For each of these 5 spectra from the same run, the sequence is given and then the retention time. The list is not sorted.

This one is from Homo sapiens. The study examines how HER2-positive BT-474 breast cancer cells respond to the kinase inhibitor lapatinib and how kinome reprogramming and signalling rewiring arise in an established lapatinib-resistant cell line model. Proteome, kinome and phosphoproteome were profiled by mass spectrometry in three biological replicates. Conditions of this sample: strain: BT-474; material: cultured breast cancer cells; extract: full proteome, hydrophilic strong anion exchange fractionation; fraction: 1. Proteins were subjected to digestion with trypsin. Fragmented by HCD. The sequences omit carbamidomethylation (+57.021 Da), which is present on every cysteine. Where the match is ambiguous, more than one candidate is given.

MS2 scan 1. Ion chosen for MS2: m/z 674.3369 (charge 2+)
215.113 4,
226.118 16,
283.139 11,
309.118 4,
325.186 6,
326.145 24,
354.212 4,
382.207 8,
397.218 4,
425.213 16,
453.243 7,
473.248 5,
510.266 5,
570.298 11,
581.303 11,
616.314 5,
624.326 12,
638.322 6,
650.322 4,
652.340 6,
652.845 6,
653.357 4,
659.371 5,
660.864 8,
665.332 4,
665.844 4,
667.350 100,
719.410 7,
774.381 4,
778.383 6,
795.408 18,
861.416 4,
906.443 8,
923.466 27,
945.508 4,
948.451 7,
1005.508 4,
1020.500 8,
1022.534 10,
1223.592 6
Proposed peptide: (carb)-GPQVQQPPPSNR, 0.90
Fragment matches:
- 226.118: int. PQ
- 309.118: b3-NH3+
- 325.186: int. PQV
- 326.145: b3+
- 397.218: a4+
- 425.213: b4+
- 453.243: int. PQVQ
- 473.248: y4+
- 570.298: y5+
- 581.303: int. PQVQQ
- 624.326: y11++
- 650.322: y6-NH3+
- 665.332: p-H2O++
- 667.350: y6+
- 778.383: b7+
- 795.408: y7+
- 906.443: y8-NH3+
- 923.466: y8+
- 1005.508: y9-NH3+
- 1022.534: y9+
RT: 22.1 min

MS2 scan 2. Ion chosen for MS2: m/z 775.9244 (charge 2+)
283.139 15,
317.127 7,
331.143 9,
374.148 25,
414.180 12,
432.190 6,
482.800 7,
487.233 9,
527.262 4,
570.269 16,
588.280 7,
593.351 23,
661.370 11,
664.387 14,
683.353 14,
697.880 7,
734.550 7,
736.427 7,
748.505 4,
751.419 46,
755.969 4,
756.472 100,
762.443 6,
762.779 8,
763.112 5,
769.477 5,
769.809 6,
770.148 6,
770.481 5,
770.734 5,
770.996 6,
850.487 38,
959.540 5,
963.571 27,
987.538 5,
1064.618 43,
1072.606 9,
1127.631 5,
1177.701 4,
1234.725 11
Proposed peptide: (carb)-ICGLTLVSAPHLAR, 0.99
Fragment matches:
- 317.127: b2+
- 331.143: int. CGL
- 374.148: b3+
- 432.190: int. CGLT
- 487.233: b4+
- 570.269: b5-H2O+
- 588.280: b5+
- 593.351: y5+
- 664.387: y6+
- 683.353: b6-H2O+
- 697.880: y13++
- 751.419: y7+
- 850.487: y8+
- 963.571: y9+
- 1064.618: y10+
- 1177.701: y11+
- 1234.725: y12+
RT: 64.1 min

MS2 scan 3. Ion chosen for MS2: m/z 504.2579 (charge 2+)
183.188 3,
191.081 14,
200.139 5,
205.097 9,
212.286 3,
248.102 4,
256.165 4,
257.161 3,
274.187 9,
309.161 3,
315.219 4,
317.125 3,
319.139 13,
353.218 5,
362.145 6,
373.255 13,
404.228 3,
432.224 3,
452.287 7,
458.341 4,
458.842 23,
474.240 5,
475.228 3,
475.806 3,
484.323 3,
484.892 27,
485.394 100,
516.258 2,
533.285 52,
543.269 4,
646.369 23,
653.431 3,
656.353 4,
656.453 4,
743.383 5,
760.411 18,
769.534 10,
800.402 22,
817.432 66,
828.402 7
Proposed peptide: (carb)-FGNICVVR, 0.99
Fragment matches:
- 191.081: b1+
- 248.102: b2+
- 257.161: y2-NH3+
- 274.187: y2+
- 362.145: b3+
- 373.255: y3+
- 475.228: b4+
- 516.258: y4-NH3+
- 533.285: y4+
- 646.369: y5+
- 743.383: y6-NH3+
- 760.411: y6+
- 800.402: y7-NH3+
- 817.432: y7+
RT: 56.2 min

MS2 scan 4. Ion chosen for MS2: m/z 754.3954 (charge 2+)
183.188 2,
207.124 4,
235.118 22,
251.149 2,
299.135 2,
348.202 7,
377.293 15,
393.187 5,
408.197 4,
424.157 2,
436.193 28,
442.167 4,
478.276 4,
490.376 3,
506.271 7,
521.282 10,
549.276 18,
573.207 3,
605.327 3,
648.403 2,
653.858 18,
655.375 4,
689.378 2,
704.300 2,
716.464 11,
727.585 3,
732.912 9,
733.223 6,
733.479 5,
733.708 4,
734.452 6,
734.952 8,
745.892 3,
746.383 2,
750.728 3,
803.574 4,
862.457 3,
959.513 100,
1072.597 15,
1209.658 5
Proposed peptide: (carb)-SAPHLPGLMCLLR, 0.99
Fragment matches:
- 207.124: int. PH-CO
- 235.118: int. PH
- 251.149: int. HL
- 299.135: b3+
- 348.202: int. PHL
- 408.197: a4+
- 436.193: b4+
- 521.282: a5+
- 549.276: b5+
- 605.327: y10++
- 653.858: y11++
- 689.378: y12++
- 862.457: y7+
- 959.513: y8+
- 1072.597: y9+
- 1209.658: y10+
RT: 74.9 min

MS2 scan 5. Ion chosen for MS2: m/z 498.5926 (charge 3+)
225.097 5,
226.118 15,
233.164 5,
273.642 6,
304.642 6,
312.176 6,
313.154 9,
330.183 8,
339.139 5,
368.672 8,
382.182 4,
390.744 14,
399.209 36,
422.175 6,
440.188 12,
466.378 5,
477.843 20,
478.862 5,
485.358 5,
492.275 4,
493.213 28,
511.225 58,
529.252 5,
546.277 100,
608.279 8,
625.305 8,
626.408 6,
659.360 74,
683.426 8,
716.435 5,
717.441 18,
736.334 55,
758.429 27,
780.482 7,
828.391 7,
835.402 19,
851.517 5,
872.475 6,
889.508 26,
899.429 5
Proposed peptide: (carb)-ASHTAPQVLFSHR, 0.99
Fragment matches:
- 225.097: int. SH
- 226.118: int. PQ
- 273.642: y4++
- 304.642: b6++
- 312.176: y2+
- 330.183: y5++
- 339.139: b3+
- 368.672: b7++
- 382.182: y3-NH3+
- 399.209: y3+
- 422.175: b4-H2O+
- 440.188: b4+
- 492.275: y8++
- 493.213: b5-H2O+
- 511.225: b5+
- 529.252: y4-NH3+
- 546.277: y4+
- 608.279: b6+
- 659.360: y5+
- 736.334: b7+
- 758.429: y6+
- 835.402: b8+
RT: 32.8 min